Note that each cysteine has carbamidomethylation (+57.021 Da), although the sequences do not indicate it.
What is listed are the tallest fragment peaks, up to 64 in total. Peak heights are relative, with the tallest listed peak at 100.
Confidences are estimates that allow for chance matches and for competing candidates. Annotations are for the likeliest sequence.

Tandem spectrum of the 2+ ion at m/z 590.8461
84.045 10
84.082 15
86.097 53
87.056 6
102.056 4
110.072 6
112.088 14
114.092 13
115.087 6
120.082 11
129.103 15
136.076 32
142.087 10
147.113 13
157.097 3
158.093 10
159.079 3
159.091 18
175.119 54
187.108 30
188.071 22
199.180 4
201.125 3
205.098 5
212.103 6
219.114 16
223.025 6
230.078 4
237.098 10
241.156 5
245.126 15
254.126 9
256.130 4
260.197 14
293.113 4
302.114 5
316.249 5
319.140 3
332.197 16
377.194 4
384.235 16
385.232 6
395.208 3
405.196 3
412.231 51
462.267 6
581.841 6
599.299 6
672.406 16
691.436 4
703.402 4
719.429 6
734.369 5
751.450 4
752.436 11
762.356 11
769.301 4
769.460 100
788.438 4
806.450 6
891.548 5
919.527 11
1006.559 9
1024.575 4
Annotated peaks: immonium L/I at 86.10 | immonium N at 87.06 | immonium R-17 at 112.09 | a1 at 114.09 | b1 at 142.09 | y1-17 at 158.09 | y1 at 175.12 | internal IS at 201.13 | y2-17 at 245.13 | b2 at 256.13 | a3 at 384.24 | y7(2+) at 385.23 | b3-17 at 395.21 | b3 at 412.23 | y4 at 462.27 | prec-18(2+) at 581.84 | y6 at 672.41 | b6 at 719.43 | y7-18 at 751.45 | y7-17 at 752.44 | y7 at 769.46 | b7-18 at 788.44 | b7 at 806.45 | a8 at 891.55 | b8 at 919.53 | b9 at 1006.56
Suggested sequence: (+27.99)-INRPPISLSR (fairly confident, 85%) / none of these (doubtful, 15%)
Chemical formula: C51H89N17O15
Bond coverage: 8 of 9
Source protein: Large ribosomal subunit protein uL15/eL18 domain-containing protein (SMACR_06165, A0A8S8ZWQ9)
Protein positions: 4-13
Taxon: Sordaria macrospora
Measured neutral mass: 1179.678 Da
Order taken from the database: P5-I6

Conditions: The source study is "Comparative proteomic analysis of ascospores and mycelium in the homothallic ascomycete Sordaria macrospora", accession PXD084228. The material is from Sordaria macrospora. Sample details: genotype: wild type; medium: SWG medium. The digest was prepared with trypsin. The fragmentation method was HCD, and the measurements were made on Q Exactive HF.